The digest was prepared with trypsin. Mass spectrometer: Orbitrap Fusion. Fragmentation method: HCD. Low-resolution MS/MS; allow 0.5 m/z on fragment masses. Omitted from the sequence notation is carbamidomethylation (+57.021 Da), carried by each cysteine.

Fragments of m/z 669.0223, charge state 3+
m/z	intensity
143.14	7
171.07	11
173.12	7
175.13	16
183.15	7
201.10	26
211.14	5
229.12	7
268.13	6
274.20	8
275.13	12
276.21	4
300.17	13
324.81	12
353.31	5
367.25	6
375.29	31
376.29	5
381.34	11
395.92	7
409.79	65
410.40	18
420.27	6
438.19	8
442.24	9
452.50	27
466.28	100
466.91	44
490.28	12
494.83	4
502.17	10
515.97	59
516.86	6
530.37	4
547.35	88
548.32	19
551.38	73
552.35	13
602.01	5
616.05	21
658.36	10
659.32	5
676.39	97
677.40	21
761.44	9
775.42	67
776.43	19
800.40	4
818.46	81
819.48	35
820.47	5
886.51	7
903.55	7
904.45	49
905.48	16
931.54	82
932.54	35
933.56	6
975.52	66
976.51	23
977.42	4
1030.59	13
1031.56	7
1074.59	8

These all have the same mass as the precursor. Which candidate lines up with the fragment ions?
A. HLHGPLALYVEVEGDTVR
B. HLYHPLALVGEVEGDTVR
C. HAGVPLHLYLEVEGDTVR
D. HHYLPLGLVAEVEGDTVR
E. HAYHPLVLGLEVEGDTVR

It's D: HHYLPLGLVAEVEGDTVR. Matched b and y ions: 13 for A, 16 for B, 14 for C, 25 for D and 17 for E.

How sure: 0.99
Interpreted peaks:
  175.13 y_1
  274.20 y_2
  375.29 y_3
  490.28 y_4
  547.35 y_5
  676.39 y_6
  775.42 y_7
  904.45 y_8
  975.52 y_9
  1074.59 y_10
  275.13 b_2
  438.19 b_3
  324.81 b_5 2+
  761.44 b_6
  381.34 b_6 2+
  818.46 b_7
  409.79 b_7 2+
  931.54 b_8
  466.28 b_8 2+
  1030.59 b_9
  515.97 b_9 2+
  616.05 b_11 2+
  530.37 y_5-NH3
  658.36 y_6-H2O
  886.51 y_8-H2O
  420.27 b_3-H2O
  800.40 b_7-H2O
  903.55 a_8
  551.38 b_10 2+ or b_4
  376.29 y_3 isotope
  548.32 y_5 isotope
  677.40 y_6 isotope
  776.43 y_7 isotope
  819.48 b_7 isotope
  905.48 y_8 isotope
  932.54 b_8 isotope
  976.51 y_9 isotope
  1031.56 b_9 isotope